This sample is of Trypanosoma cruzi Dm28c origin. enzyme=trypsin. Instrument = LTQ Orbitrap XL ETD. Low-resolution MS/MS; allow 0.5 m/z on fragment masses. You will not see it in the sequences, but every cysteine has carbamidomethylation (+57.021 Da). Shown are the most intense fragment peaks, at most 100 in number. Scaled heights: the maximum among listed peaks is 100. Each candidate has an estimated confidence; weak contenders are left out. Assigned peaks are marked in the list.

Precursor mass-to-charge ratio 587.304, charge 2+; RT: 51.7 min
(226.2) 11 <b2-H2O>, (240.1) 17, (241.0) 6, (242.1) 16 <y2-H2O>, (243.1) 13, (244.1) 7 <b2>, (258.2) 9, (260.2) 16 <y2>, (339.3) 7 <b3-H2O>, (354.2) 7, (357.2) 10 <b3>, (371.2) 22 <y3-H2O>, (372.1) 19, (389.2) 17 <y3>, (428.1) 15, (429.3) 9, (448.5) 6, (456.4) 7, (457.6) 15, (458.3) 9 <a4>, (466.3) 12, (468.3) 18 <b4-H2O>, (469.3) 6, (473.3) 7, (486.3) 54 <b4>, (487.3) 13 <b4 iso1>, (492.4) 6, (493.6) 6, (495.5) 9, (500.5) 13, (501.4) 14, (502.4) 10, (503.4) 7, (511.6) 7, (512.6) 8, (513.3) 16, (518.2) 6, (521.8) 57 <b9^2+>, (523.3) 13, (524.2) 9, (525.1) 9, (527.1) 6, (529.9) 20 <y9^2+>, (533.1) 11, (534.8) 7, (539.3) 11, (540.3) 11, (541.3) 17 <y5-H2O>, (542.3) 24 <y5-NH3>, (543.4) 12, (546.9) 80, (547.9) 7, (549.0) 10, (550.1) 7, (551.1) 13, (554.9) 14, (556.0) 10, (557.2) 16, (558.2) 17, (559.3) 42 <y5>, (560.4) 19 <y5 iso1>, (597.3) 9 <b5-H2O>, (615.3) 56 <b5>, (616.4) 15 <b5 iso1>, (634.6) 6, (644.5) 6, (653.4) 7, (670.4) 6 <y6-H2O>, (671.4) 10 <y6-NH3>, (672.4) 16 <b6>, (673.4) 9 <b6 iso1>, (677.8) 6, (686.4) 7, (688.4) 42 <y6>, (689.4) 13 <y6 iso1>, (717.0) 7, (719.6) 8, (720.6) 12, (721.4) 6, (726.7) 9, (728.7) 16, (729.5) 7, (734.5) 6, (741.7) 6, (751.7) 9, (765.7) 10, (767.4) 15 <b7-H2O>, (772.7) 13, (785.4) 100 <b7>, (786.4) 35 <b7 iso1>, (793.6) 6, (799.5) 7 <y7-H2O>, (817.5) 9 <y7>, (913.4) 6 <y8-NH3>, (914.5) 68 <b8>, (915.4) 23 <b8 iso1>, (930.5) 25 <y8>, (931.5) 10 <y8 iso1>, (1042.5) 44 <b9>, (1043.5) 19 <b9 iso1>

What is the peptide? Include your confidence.
DKLEEGLEQI
Confidence: 99%

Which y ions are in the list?
y2, y3, y5, y6, y7, y8 and y9.

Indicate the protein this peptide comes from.
Mucin-associated surface protein (MASP) (TCDM_13844, V5AXX0), residues 89 to 98.

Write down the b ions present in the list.
b2, b3, b4, b5, b6, b7, b8 and b9.